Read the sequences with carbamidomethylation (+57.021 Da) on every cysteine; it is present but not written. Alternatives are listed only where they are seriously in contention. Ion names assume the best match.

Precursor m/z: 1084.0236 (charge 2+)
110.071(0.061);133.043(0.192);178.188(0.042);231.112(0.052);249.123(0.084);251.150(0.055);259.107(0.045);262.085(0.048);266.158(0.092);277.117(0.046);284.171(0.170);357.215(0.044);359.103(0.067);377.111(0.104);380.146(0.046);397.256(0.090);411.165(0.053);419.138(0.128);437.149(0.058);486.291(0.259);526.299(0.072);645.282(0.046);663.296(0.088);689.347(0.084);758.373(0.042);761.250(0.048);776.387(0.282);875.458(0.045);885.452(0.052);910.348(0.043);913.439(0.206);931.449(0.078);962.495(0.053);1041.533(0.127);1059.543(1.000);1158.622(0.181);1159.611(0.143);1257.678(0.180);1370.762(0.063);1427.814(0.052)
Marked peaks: 1059.543 y(9)+, 776.387 y(6)+, 133.043 Imm-C(cam), 1158.622 y(10)+, 1257.678 y(11)+, 284.171 y(2)+, 419.138 b(3)-H2O+, 1041.533 y(9)-H2O+, 377.111 internal-CTD, 266.158 y(2)-H2O+, 397.256 y(3)+, 663.296 internal-PSVSYE, 249.123 a(2)+, 526.299 y(4)+, 359.103 internal-CTD-H2O, 1370.762 y(12)+, 110.071 Imm-H, 437.149 b(3)+, 251.150 internal-LH, 962.495 y(8)+, 262.085 internal-CT, 380.146 internal-SYE, 277.117 b(2)+, 875.458 y(7)+, 259.107 b(2)-H2O+, 357.215 internal-SGLV, 910.348 b(8)+, 758.373 y(6)-H2O+
Best candidate: EFCTDSGLVVPSVSYELHK
ID confidence: 99%
Chemical formula: C96H147N23O32S | Precursor error: +1.1 ppm

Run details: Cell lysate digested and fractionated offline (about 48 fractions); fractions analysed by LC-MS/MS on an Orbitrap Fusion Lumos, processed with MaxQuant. Enzyme used for proteolysis: trypsin. Spectra were acquired on Orbitrap Fusion Lumos.